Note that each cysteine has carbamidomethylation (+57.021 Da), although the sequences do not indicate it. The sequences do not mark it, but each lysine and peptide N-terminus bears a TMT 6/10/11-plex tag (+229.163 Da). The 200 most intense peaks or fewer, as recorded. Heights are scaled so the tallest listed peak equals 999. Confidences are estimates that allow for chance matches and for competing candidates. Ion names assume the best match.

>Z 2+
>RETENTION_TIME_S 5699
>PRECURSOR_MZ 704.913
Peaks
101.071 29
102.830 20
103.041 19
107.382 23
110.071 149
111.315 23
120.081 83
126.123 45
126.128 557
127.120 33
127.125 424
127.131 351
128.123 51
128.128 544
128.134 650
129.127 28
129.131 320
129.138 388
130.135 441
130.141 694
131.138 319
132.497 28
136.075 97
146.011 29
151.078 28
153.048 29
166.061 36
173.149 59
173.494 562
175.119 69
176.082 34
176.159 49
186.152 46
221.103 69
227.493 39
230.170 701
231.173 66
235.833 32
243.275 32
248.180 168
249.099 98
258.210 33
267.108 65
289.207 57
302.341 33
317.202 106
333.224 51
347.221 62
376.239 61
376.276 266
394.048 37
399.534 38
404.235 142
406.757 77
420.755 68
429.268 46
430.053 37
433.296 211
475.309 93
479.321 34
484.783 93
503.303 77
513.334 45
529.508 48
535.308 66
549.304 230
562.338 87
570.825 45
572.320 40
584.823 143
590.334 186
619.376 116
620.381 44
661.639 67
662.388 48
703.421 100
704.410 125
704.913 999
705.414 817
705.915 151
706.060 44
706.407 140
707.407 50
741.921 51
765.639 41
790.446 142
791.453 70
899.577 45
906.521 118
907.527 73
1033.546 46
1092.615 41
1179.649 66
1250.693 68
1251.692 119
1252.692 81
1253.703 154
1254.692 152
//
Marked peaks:
376.28 y1 +K
433.30 y2 +G
619.38 y3 +W
906.52 y6 +SLS
1092.62 y8 +SV
317.20 b1 +S
404.24 b2 +S
503.30 b3 +V
590.33 b4 +S
790.45 b6 +LS
1033.55 b8 +WG
572.32 b4-H2O
289.21 a1
376.24 a2
475.31 a3
562.34 a4
704.91 precursor²⁺
230.17 intact tag
126.12 reporter
126.13 reporter
127.12 reporter
127.13 reporter
127.13 reporter
128.12 reporter
128.13 reporter
128.13 reporter
129.13 reporter
129.13 reporter
129.14 reporter
130.14 reporter
130.14 reporter
131.14 reporter
231.17 intact tag 13C
620.38 y3 13C
705.41 precursor²⁺ 13C
705.92 precursor²⁺ 13C2
791.45 b6 13C
907.53 y6 13C
Match: SSVSLSWGK, confident, 99%
Modifications: only the fixed ones
Explained intensity: 68%
Cleavages seen: 7 of 8
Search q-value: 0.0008
Stretches of unproven order: L5-S6

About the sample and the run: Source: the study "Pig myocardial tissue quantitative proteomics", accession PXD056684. Origin (species): Sus scrofa domesticus. Sample details: strain: Large White; material: myocardial tissue. Proteins were cut into peptides with trypsin. Instrument used: Orbitrap Fusion. Fragmentation used: HCD.